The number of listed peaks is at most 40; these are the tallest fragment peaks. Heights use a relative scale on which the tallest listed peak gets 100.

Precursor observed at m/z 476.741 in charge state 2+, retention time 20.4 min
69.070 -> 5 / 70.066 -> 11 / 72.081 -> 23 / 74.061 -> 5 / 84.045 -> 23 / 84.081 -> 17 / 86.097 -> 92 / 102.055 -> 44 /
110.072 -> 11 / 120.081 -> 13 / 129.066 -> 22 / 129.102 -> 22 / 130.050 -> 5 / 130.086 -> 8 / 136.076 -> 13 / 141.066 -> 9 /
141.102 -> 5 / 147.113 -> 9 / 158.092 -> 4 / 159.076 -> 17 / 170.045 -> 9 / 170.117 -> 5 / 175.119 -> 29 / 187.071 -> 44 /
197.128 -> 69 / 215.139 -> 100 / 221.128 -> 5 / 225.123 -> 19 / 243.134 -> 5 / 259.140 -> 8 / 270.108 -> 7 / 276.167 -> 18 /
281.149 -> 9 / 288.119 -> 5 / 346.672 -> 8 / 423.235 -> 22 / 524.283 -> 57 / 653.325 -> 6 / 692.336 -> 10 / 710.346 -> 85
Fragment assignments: imm T at 74.061; imm E-H2O at 84.045; imm L/I at 86.097; a1+ at 102.055; imm F at 120.081; y1-NH3+ at 158.092; GE-CO internal at 159.076; y1+ at 175.119; GE internal at 187.071; a2+ at 215.139; b2-H2O+ at 225.123; b2+ at 243.134; y2-NH3+ at 259.140; GET-H2O internal at 270.108; y2+ at 276.167; GET internal at 288.119; y6-H2O++ at 346.672; y3+ at 423.235; y4+ at 524.283; y5+ at 653.325; y6-H2O+ at 692.336; y6+ at 710.346
Suggested sequence: EIGETFTR (very strong)
PTMs: none; Elemental formula: C41H65N11O15; Share of listed intensity explained: 71%; Bond coverage: 6 of 7; Protein's organism: Methanothermobacter thermautotrophicus; Observed mass: 951.467 Da; Order not fixed by the main ion series: E1-I2

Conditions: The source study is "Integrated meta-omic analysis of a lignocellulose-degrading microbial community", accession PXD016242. Digested with trypsin. The mass spectrometer used was Q Exactive, with HCD as the fragmentation method.